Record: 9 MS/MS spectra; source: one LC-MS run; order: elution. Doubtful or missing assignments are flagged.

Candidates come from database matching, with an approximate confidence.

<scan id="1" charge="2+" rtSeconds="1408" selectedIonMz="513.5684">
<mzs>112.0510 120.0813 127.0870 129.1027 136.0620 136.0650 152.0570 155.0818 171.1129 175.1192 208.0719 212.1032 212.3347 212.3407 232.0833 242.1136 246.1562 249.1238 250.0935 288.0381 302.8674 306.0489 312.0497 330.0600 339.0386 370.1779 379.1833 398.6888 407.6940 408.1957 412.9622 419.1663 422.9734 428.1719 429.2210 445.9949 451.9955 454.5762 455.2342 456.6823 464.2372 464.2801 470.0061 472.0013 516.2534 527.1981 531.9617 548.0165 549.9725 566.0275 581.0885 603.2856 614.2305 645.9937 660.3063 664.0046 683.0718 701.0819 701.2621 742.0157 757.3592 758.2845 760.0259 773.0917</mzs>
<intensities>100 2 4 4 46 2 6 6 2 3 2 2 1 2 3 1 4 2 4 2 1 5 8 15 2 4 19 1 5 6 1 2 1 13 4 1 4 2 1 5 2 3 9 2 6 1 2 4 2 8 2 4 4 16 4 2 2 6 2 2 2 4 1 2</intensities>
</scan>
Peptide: unknown

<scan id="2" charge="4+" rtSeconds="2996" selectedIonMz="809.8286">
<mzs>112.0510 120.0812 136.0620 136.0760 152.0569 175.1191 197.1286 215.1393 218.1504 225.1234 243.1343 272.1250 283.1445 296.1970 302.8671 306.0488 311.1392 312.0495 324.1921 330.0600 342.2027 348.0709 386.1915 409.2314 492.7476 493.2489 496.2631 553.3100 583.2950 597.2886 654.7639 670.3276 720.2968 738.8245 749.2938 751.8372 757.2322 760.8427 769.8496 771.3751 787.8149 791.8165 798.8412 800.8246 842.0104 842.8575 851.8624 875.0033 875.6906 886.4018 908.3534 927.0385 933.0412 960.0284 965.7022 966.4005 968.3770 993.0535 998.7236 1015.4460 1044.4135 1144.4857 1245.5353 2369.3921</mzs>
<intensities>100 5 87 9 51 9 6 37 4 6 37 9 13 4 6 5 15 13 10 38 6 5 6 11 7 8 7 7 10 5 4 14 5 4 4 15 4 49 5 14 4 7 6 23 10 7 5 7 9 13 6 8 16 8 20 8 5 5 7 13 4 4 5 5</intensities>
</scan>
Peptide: ELVGDTGS(ph)QEGDHEPSGSETEEDTSSSPHR 0.40 / ELVGDTGSQEGDHEPS(ph)GSETEEDTSSSPHR 0.20 / ELVGDT(ph)GSQEGDHEPSGSETEEDTSSSPHR 0.20 / ELVGDTGSQEGDHEPSGS(ph)ETEEDTSSSPHR 0.10
Same sequence; the site is what is uncertain.
Assigned peaks, assuming the first: 175.1191 -> y_1, 409.2314 -> y_3, 496.2631 -> y_4, 583.2950 -> y_5, 670.3276 -> y_6, 771.3751 -> y_7, 386.1915 -> y_7++, 886.4018 -> y_8, 1015.4460 -> y_9, 1144.4857 -> y_10, 1245.5353 -> y_11, 851.8624 -> y_16++, 908.3534 -> y_25+++, 965.7022 -> y_27+++, 998.7236 -> y_28+++, 749.2938 -> y_28++++, 243.1343 -> b_2, 342.2027 -> b_3, 283.1445 -> y_5-H2O++, 842.8575 -> y_16-H2O++, 225.1234 -> b_2-H2O, 324.1921 -> b_3-H2O, 597.2886 -> b_6-H2O, 215.1393 -> a_2, 272.1250 -> int(VGD)

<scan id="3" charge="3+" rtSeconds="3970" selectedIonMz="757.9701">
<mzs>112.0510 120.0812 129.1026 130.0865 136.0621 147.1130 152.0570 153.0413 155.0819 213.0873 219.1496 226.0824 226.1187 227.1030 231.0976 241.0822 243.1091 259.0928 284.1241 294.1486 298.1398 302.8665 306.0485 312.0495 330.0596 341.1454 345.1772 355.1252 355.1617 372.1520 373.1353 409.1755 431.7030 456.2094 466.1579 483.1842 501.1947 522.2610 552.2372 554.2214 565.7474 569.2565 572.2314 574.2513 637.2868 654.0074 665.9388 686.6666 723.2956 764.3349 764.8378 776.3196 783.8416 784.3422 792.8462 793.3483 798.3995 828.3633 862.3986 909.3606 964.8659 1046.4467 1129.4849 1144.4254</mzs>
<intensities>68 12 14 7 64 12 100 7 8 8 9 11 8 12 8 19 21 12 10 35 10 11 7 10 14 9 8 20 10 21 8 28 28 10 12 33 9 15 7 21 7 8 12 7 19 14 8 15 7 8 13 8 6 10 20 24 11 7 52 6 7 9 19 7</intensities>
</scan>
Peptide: EENQAGPEATTS(ph)DPQDLDM(ox)K 0.98
Modifications: phosphorylation on S12 and oxidation on M19
Backbone bonds with an ion: 11 of 19
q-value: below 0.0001
Order taken from the database: G6-T11, S12-D13, P14-Q15
Assigned peaks: 147.1130 -> y_1, 294.1486 -> y_2, 409.1755 -> y_3, 522.2610 -> y_4, 637.2868 -> y_5, 862.3986 -> y_7, 431.7030 -> y_7++, 1144.4254 -> y_9, 259.0928 -> b_2, 373.1353 -> b_3, 501.1947 -> b_4, 572.2314 -> b_5, 129.1026 -> y_1-H2O, 130.0865 -> y_1-NH3, 345.1772 -> y_3-CH4SO, 798.3995 -> y_7-CH4SO, 1046.4467 -> y_9-H3PO4, 574.2513 -> y_10-H3PO4++, 241.0822 -> b_2-H2O, 355.1252 -> b_3-H2O, 483.1842 -> b_4-H2O, 554.2214 -> b_5-H2O, 909.3606 -> b_9-NH3, 231.0976 -> a_2, 226.1187 -> int(AGP), 284.1241 -> int(GPE), 298.1398 -> int(PEA), 341.1454 -> int(DPQ), 355.1617 -> int(AGPE), 372.1520 -> int(ENQ), 569.2565 -> int(PQDLD)

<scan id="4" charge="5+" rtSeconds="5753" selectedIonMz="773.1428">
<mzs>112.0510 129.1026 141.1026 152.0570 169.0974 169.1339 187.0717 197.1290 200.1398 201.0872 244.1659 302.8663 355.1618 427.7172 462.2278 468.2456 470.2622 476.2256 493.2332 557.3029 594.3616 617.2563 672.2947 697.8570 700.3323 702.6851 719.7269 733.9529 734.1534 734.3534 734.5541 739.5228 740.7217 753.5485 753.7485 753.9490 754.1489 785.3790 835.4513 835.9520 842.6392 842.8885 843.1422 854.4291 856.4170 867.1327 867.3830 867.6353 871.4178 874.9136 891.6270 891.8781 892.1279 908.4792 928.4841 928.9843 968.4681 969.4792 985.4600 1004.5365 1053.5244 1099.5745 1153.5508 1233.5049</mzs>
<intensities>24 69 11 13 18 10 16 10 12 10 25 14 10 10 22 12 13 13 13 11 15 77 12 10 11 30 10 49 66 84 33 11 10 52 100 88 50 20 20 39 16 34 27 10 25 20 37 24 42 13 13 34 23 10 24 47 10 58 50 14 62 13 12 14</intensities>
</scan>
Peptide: VAKPDLVHQEAVDKEES(ph)YES(ph)SGEHESLTMESLK 0.10 / VAKPDLVHQEAVDKEESYES(ph)S(ph)GEHESLTMESLK 0.05 / VAKPDLVHQEAVDKEESYESSGEHES(ph)LTMES(ph)LK 0.05 / VAKPDLVHQEAVDKEES(ph)YESS(ph)GEHESLTMESLK 0.05
Same sequence; the site is what is uncertain.
Assigned peaks, assuming the first: 908.4792 -> y_8, 468.2456 -> b_13+++, 129.1026 -> y_1-H2O, 141.1026 -> b_3-H2O++, 1099.5745 -> b_10-H2O, 753.5485 -> precursor-H3PO4^5, 753.7485 -> precursor-H3PO4^5 isotope, 753.9490 -> precursor-H3PO4^5 2nd isotope, 754.1489 -> precursor-H3PO4^5 3rd isotope

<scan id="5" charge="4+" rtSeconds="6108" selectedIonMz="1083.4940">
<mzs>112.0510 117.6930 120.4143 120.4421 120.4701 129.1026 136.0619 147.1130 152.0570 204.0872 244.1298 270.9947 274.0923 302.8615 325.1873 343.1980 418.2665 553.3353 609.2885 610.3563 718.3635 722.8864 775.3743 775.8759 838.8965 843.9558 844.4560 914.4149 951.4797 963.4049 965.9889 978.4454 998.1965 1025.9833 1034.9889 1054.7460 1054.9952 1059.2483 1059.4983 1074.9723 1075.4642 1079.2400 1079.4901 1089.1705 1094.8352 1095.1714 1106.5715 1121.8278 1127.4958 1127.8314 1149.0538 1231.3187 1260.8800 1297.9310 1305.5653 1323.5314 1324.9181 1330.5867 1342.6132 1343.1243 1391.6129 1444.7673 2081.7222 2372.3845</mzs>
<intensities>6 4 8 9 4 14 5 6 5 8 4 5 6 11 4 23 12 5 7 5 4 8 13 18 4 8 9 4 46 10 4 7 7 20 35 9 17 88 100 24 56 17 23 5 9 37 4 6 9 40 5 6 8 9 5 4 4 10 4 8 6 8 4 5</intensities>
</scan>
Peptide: KDVPLGPEDPKEEDGSFDY(ph)SDEDNKPLQGSQTSLDGTIK 0.85 / KDVPLGPEDPKEEDGSFDYS(ph)DEDNKPLQGSQTSLDGTIK 0.05
Same sequence; the site is what is uncertain.
Modifications: phosphorylation on Y19
Backbone bonds with an ion: 13 of 38
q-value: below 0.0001
Order taken from the database: K1-D2, P4-L5, P7-D9, P10-D14, G15-D18, Y19-D21, E22-D23, N24-K25, P26-Q28, G29-D35, G36-I38
Assigned peaks, assuming the first: 147.1130 -> y_1, 418.2665 -> y_4, 1106.5715 -> y_11, 1444.7673 -> y_14, 722.8864 -> y_14++, 843.9558 -> y_16++, 965.9889 -> y_18++, 1391.6129 -> y_25++, 1127.4958 -> y_30+++, 244.1298 -> b_2, 343.1980 -> b_3, 553.3353 -> b_5, 610.3563 -> b_6, 951.4797 -> b_9, 775.3743 -> b_14++, 978.4454 -> b_18++, 129.1026 -> y_1-H2O, 325.1873 -> b_3-H2O, 1079.2400 -> precursor-NH3++++, 609.2885 -> int(PLGPED), 775.8759 -> b_14++ isotope, 844.4560 -> y_16++ isotope, 1079.4901 -> precursor-NH3++++ isotope

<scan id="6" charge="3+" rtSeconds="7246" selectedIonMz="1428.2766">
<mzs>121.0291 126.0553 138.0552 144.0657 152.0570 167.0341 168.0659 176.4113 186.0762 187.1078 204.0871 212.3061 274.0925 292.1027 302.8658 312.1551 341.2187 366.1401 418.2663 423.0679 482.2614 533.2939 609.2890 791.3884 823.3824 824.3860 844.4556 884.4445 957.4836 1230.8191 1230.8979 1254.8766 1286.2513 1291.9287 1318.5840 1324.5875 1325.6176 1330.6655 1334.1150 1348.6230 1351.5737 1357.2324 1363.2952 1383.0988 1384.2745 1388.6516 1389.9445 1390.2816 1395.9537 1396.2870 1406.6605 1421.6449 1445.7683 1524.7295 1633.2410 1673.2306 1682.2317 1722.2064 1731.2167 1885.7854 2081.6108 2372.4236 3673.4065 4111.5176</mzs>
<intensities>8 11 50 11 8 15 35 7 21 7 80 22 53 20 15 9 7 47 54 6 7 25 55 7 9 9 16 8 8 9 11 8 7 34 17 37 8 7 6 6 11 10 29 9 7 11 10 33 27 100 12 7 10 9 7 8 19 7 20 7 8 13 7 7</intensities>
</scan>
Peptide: DVPLGPEDPKEEDGS(ph)FDYSDEDNKPLQGSQTS(ph)LDGTIK 0.10 / DVPLGPEDPKEEDGS(ph)FDYSDEDNKPLQGS(ph)QTSLDGTIK 0.05 / DVPLGPEDPKEEDGSFDY(ph)SDEDNKPLQGSQTS(ph)LDGTIK 0.05 / DVPLGPEDPKEEDGSFDYS(ph)DEDNKPLQGSQTS(ph)LDGTIK 0.05
Same sequence; the site is what is uncertain.
Assigned peaks, assuming the first: 418.2663 -> y_4, 533.2939 -> y_5, 1524.7295 -> y_14, 312.1551 -> b_3, 482.2614 -> b_5, 823.3824 -> b_8, 1421.6449 -> b_13, 1722.2064 -> y_30-NH3++, 187.1078 -> a_2

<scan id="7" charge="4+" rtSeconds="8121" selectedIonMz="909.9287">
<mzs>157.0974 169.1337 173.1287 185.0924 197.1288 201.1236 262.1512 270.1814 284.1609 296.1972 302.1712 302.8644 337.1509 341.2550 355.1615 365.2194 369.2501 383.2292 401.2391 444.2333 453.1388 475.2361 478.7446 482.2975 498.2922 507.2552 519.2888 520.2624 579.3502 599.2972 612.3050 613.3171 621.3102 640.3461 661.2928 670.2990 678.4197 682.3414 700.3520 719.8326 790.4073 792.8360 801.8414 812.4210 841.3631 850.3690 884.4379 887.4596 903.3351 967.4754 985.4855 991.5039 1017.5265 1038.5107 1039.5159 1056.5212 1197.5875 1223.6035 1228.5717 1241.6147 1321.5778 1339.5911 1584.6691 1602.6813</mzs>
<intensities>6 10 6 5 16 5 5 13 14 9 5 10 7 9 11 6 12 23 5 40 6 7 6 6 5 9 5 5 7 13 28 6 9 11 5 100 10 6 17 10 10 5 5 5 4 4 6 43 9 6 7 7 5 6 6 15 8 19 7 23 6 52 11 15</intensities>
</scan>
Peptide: VGLVEDSPSTAGDGDDSPVVSLTVPS(ph)TSPPSSSGLSR 0.70 / VGLVEDSPSTAGDGDDSPVVSLTVPSTS(ph)PPSSSGLSR 0.20
Same sequence; the site is what is uncertain.
Assigned peaks, assuming the first: 262.1512 -> y_2, 519.2888 -> y_5, 790.4073 -> y_8, 887.4596 -> y_9, 444.2333 -> y_9++, 1339.5911 -> y_13, 670.2990 -> y_13++, 719.8326 -> y_14++, 157.0974 -> b_2, 270.1814 -> b_3, 369.2501 -> b_4, 498.2922 -> b_5, 613.3171 -> b_6, 700.3520 -> b_7, 884.4379 -> b_9, 985.4855 -> b_10, 1056.5212 -> b_11, 1228.5717 -> b_13, 1602.6813 -> b_17, 478.7446 -> y_10-H2O++, 1241.6147 -> y_13-H3PO4, 1321.5778 -> y_13-H2O, 621.3102 -> y_13-H3PO4++, 661.2928 -> y_13-H2O++, 682.3414 -> b_7-H2O, 967.4754 -> b_10-H2O, 1038.5107 -> b_11-H2O, 1584.6691 -> b_17-H2O, 341.2550 -> a_4, 169.1337 -> int(PV-CO), 173.1287 -> int(SL-CO), 185.0924 -> int(SP), 197.1288 -> int(PV), 201.1236 -> int(SL), 284.1609 -> int(SPV), 296.1972 -> int(PVV), 302.1712 -> int(SLT), 383.2292 -> int(SPVV), 401.2391 -> int(VSLT), 453.1388 -> int(PS(ph)TS), 1039.5159 -> b_11-H2O isotope

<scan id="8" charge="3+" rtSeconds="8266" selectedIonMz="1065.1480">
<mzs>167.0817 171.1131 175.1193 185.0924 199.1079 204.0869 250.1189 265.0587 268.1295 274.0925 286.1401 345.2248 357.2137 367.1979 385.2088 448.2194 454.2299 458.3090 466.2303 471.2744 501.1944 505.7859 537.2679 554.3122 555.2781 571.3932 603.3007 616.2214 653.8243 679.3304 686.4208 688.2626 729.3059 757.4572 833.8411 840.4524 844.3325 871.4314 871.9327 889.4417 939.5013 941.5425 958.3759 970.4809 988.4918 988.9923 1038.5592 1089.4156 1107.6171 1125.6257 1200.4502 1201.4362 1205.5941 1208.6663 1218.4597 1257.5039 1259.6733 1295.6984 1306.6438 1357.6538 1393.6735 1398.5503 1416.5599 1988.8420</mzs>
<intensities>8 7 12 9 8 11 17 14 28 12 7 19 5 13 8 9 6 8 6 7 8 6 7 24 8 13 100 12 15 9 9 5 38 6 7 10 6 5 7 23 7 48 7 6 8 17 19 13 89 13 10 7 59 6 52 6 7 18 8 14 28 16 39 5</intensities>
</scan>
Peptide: no peptide assigned

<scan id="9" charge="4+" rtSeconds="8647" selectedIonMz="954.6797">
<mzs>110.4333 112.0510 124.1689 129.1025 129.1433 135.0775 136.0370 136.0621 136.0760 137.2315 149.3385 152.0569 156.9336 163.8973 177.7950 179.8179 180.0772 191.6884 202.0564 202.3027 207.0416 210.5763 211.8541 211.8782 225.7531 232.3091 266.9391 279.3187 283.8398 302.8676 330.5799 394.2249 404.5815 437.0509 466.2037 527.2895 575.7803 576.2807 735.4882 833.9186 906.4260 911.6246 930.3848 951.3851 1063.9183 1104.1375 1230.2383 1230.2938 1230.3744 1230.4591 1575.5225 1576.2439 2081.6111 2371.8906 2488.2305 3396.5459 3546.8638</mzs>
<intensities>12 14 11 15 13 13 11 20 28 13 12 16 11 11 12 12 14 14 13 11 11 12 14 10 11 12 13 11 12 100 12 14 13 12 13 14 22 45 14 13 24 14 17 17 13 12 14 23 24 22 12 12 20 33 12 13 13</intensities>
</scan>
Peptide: not identified

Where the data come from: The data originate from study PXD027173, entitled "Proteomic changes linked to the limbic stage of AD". The sample originates from Homo sapiens. Conditions of this sample: material: brain tissue, entorhinal cortex; clinical group: Alzheimer's disease (Braak stage III-IV); extract: Fe(III)-IMAC phosphopeptide enrichment. Digestion of the proteins employed trypsin. Fragmentation was carried out by HCD, with Q Exactive HF as the instrument.